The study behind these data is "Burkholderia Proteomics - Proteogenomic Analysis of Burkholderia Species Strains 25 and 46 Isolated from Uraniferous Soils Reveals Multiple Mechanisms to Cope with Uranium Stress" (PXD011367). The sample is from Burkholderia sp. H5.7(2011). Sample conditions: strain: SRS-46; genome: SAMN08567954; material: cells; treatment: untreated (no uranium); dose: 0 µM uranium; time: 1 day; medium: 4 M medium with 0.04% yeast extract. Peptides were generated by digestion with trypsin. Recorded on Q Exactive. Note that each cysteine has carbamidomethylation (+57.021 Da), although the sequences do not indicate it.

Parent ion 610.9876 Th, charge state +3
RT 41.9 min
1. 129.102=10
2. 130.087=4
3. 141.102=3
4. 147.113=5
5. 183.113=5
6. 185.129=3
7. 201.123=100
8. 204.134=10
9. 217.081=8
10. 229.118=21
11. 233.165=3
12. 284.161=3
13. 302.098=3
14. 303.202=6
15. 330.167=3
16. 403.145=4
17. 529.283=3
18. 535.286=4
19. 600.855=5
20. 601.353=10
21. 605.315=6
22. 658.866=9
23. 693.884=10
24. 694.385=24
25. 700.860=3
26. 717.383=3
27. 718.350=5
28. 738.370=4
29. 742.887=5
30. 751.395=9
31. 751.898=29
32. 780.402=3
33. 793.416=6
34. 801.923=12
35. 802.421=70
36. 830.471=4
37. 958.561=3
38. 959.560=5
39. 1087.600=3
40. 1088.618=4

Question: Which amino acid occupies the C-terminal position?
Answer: Residue: lysine (K).

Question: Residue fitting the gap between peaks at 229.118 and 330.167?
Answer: A gap of 101.049 fits threonine (T), residue mass 101.048.

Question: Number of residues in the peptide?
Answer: A total of 16 residues.

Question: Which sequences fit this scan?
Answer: DLTDADLEKLREEVGK
Assignment confidence: 99%

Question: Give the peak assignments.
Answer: y1-H2O (129.102) | y1-NH3 (130.087) | y1 (147.113) | a2 (201.123) | y2 (204.134) | internal TD (217.081) | b2 (229.118) | internal DAD (302.098) | y3 (303.202) | b3 (330.167) | internal TDAD (403.145) | y10²⁺ (600.855) | p-NH3³⁺ (605.315) | y12²⁺ (693.884) | y6 (717.383) | y13-NH3²⁺ (742.887) | y13²⁺ (751.395) | y14-NH3²⁺ (793.416) | y14²⁺ (801.923) | y7 (830.471) | y8 (958.561) | y9 (1087.600)

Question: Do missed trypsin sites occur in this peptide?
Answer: The peptide has 2, after K9 and R11.

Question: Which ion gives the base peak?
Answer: The ion a2 accounts for m/z 201.123: the first 2 residues (DL), charge 1+, minus CO.